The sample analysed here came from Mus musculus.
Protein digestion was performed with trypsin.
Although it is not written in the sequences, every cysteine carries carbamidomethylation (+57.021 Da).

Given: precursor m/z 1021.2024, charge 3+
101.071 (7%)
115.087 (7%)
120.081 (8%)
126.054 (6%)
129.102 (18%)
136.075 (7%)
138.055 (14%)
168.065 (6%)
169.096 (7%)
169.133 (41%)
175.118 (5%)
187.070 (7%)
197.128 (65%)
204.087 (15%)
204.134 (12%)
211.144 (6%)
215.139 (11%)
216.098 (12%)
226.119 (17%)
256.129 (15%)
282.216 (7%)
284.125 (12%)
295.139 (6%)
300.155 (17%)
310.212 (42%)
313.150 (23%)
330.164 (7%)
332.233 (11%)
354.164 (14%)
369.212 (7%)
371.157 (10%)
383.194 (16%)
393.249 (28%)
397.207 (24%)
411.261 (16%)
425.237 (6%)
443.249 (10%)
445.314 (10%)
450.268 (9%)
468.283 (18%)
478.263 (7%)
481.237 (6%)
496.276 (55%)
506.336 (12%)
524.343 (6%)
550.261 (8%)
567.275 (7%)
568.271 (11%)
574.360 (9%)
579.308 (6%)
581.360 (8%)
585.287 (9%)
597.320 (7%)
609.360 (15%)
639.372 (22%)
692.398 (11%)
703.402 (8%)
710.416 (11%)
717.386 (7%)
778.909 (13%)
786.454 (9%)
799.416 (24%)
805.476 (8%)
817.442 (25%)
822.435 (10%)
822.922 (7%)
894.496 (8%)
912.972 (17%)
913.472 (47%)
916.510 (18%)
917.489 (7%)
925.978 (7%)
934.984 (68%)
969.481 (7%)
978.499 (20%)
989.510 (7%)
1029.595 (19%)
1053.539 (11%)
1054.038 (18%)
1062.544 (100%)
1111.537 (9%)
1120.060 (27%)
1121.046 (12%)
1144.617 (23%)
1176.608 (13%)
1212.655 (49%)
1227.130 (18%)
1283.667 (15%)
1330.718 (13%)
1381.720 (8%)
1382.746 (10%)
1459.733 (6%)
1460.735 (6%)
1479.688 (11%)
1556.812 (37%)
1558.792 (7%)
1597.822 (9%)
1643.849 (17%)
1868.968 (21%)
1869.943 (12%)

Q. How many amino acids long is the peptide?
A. It has 29 residues.

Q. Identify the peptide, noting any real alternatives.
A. ADLPVITIDPASPQSPESVDLVNEELKGK
P(correct): 99%
Close rivals: none

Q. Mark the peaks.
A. 101.071 = immonium Q | 129.102 = y1-H2O+ | 169.096 = int. PA | 169.133 = int. PV-CO | 187.070 = b2+ | 197.128 = int. PV | 204.134 = y2+ | 211.144 = int. LP | 215.139 = int. IT | 216.098 = int. QS | 226.119 = int. PQ | 256.129 = int. PAS | 284.125 = int. DPA | 295.139 = int. SPQ-H2O | 300.155 = b3+ | 310.212 = int. LPV | 313.150 = int. SPQ | 330.164 = int. TID | 332.233 = y3+ | 369.212 = a4+ | 371.157 = int. DPAS | 397.207 = b4+ | 411.261 = int. PVIT | 425.237 = int. DLPV | 443.249 = int. ITID | 445.314 = y4+ | 468.283 = a5+ | 478.263 = b5-H2O+ | 481.237 = int. PASPQ | 496.276 = b5+ | 524.343 = int. PVITI | 568.271 = int. PASPQS | 574.360 = y5+ | 609.360 = b6+ | 639.372 = int. PVITID | 692.398 = b7-H2O+ | 703.402 = y6+ | 710.416 = b7+ | 778.909 = y14++ | 805.476 = b8-H2O+ | 817.442 = y7+ | 822.435 = y15++ | 916.510 = y8+ | 925.978 = y17-H2O++ | 934.984 = y17++ | 969.481 = y18-H2O++ | 978.499 = y18++ | 1029.595 = y9+ | 1053.539 = y20-H2O++ | 1054.038 = y20-NH3++ | 1062.544 = y20++ | 1111.537 = y21-NH3++ | 1120.060 = y21++ | 1144.617 = y10+ | 1176.608 = y22++ | 1227.130 = y23++ | 1283.667 = y24++ | 1330.718 = y12+ | 1381.720 = y26++ | 1556.812 = y14+ | 1643.849 = y15+ | 1868.968 = y17+